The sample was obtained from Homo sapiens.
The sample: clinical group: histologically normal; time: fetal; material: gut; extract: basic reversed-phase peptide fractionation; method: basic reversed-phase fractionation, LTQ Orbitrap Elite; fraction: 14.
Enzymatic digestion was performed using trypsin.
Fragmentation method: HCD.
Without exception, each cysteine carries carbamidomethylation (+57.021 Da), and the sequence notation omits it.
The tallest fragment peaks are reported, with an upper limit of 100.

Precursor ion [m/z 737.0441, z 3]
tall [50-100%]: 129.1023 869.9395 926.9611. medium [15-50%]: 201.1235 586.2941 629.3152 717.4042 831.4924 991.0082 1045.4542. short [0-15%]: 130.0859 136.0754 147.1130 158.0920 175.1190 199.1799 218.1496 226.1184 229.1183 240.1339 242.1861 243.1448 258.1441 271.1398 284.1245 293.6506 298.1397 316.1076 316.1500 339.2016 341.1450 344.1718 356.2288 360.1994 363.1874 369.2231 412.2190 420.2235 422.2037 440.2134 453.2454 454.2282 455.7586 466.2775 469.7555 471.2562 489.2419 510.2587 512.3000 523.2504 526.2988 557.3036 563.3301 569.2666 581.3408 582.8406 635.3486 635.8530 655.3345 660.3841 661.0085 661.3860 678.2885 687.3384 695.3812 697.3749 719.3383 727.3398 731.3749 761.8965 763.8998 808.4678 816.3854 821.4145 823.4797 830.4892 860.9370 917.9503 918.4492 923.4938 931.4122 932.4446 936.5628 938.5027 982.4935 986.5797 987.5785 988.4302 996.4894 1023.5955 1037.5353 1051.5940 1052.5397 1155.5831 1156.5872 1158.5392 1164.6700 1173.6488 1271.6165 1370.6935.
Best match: DLKNPDRVLIGGDETPEGQR, probability 0.99
Molecular formula: C92H153N29O34 | Monoisotopic mass: 2208.1135 Da | Precursor mass error: -1.4 ppm | Intensity explained: 59% | Backbone bonds with an ion: 17 of 19 | Source protein: UDP-glucose 6-dehydrogenase (UGDH, O60701) | Residues: 171-190 | Species: Homo sapiens | Measured neutral mass: 2208.110 Da | Residues the ladder does not order: D1-L2, G18-Q19
What each peak is:
y1-17 158.0920
y1 175.1190
a2 201.1235
b2 229.1183
int(LK) 242.1861
int(KN) 243.1448
int(PEG) 284.1245
y5^2 293.6506
b3-18 339.2016
y6^2 344.1718
int(LKN) 356.2288
y3 360.1994
b7^2 420.2235
b4-18 453.2454
b4-17 454.2282
b8^2 469.7555
b4 471.2562
y4 489.2419
b9^2 526.2988
y5-17 569.2666
int(PDRVL) 581.3408
b10^2 582.8406
y5 586.2941
y18^3 661.0085
y6 687.3384
b13^2 697.3749
p-17^3 731.3749
b14^2 761.8965
y14^2 763.8998
y7 816.3854
y15^2 821.4145
y16^2 869.9395
y17-18^2 917.9503
y17-17^2 918.4492
y17^2 926.9611
y8 931.4122
b8 938.5027
y18-17^2 982.4935
y9 988.4302
y18^2 991.0082
a9 1023.5955
y10 1045.4542
b9 1051.5940
y11 1158.5392
b10 1164.6700
y12 1271.6165
y13 1370.6935